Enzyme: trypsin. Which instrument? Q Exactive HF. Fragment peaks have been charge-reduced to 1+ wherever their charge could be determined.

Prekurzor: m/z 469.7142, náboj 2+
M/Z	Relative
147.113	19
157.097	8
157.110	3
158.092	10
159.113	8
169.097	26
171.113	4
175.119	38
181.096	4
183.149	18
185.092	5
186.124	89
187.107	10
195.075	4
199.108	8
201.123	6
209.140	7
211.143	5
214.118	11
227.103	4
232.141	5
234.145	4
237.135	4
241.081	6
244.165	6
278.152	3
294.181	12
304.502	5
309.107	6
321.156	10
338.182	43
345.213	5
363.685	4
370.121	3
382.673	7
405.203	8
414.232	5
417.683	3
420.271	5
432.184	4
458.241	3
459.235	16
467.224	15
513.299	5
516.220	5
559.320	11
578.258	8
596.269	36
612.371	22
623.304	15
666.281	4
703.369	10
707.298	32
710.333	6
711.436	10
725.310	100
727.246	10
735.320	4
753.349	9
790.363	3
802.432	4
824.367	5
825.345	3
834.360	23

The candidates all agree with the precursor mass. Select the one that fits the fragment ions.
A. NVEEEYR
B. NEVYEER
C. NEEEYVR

A; NVEEEYR.

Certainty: very strong
Identified fragments:
175.12,y1 +R
338.18,y2 +Y
467.22,y3 +E
596.27,y4 +E
725.31,y5 +E
214.12,b2 +NV
157.11,y1-H2O
158.09,y1-NH3
321.16,y2-NH3
578.26,y4-H2O
707.30,y5-H2O
186.12,a2